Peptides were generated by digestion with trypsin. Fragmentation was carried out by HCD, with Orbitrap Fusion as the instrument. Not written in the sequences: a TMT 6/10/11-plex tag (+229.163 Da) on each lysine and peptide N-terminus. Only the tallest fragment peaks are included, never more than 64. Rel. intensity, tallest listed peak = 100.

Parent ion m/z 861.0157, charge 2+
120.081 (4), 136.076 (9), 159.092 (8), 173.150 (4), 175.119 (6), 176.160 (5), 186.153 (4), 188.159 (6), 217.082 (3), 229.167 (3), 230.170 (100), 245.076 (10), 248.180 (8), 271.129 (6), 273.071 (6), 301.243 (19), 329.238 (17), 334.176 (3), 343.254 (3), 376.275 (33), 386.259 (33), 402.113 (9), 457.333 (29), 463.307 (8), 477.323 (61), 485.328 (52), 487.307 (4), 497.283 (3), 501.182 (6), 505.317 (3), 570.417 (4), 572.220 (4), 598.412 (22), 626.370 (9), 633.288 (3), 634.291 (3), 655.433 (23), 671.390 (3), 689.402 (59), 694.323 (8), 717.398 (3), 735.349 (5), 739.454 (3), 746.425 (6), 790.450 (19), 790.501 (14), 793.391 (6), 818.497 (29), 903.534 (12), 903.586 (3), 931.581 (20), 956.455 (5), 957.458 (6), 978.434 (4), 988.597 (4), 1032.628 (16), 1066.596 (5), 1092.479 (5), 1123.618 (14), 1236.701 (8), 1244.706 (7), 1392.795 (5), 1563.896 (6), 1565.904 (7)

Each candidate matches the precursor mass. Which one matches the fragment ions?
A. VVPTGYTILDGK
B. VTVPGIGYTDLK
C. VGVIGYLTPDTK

The answer is C, VGVIGYLTPDTK.

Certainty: almost certain
Peak labels: 376.275 y1 +K, 477.323 y2 +T, 689.402 y4 +PD, 790.450 y5 +T, 903.534 y6 +L, 1066.596 y7 +Y, 1123.618 y8 +G, 1236.701 y9 +I, 1392.795 y11 +GV, 329.238 b1 +V, 386.259 b2 +G, 485.328 b3 +V, 598.412 b4 +I, 655.433 b5 +G, 818.497 b6 +Y, 931.581 b7 +L, 1032.628 b8 +T, 1244.706 b10 +PD, 671.390 y4-18, 301.243 a1, 457.333 a3, 570.417 a4, 790.501 a6, 903.586 a7, 217.082 DT internal, 334.176 IGY internal, 136.076 immonium Y, 230.170 intact tag